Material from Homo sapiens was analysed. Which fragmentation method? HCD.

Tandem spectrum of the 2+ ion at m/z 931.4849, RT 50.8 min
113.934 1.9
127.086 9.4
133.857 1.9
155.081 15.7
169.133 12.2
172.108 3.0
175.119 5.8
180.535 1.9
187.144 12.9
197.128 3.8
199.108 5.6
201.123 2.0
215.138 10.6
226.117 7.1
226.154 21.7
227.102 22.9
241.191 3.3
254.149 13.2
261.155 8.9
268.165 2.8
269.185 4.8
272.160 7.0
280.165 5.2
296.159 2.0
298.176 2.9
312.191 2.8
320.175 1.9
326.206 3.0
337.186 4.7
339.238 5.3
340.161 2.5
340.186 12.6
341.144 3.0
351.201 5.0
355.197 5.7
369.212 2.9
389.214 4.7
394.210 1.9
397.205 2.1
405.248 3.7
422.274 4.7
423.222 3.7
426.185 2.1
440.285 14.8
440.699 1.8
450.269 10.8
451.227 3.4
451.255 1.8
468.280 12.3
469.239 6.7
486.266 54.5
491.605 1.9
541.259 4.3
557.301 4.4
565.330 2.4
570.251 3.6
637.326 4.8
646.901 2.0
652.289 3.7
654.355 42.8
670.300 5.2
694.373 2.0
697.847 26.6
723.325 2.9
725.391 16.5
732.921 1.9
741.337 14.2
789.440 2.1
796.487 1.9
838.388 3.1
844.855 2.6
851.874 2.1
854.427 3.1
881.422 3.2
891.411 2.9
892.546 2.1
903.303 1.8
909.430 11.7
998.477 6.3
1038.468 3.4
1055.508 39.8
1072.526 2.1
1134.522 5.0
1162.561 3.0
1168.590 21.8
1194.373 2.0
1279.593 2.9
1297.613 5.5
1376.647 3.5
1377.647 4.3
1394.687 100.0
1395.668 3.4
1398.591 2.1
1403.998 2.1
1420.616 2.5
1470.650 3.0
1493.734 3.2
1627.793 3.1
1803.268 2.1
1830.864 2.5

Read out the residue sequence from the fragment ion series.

The precursor's neutral mass is 1860.955 Da, given m/z 931.4849 and charge 2+.

y series read C-terminus first; origin at water plus a proton (19.018):
y2 261.155: +242.137 = a gap that may be E + L/I, or K + N (this step gives no order)
y3 389.214: +128.059 = Q
y4 486.266: +97.052 = P
y5 557.301: +71.035 = A
y6 654.355: +97.054 = P
y7 725.391: +71.036 = A
y8 854.427: +129.036 = E
y? 1055.508: +201.081 = a gap that may be N + S (this step gives no order)
y? 1168.590: +113.082 = L/I
y? 1394.687: +226.097 = a gap that may be E + P (this step gives no order)
Delta mass, final y ion to intact peptide (MH+): 467.28 = an unresolved gap

b series, reading in from the N-terminus, initial value a proton (1.007):
b2 215.138: +214.131 = a gap that may be L/I + T (this step gives no order)
b3 272.160: +57.022 = G
b4 369.212: +97.052 = P
b5 468.280: +99.068 = V
b6 565.330: +97.050 = P
b7 694.373: +129.043 = E

Combined: <gap 214.131>GPVPEL<gap 201.081>EAPAPQ<gap 242.137>. These steps give only the mass of each gap. Any L could be I.

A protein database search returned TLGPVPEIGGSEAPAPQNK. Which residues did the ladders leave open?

Gap 214.131 -> TL (214.132)
Gap 201.081 -> GGS (201.075)
Gap 242.137 -> NK (242.138)
Peptide mass: 1860.958 Da (calculated).

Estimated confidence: confident
Explained peaks:
int GP-CO 127.086
int GP 155.081
a2 187.144
b2-H2O 197.128
int PE-CO 199.108
b2 215.138
int PQ 226.117
int PE 227.102
b3-H2O 254.149
y2 261.155
int LGP 268.165
b3 272.160
int APAP 337.186
int PQN 340.161
int PEI 340.186
b4-H2O 351.201
b4 369.212
y3 389.214
int PAPQ 394.210
int PEIG 397.205
int PVPE 423.222
a5 440.285
b5-H2O 450.269
b5 468.280
y4-NH3 469.239
y4 486.266
int PEIGGS 541.259
y5 557.301
b6 565.330
y6-NH3 637.326
y6 654.355
b7 694.373
y14^2 697.847
y7 725.391
y8 854.427
y11 1055.508
y12 1168.590
y14 1394.687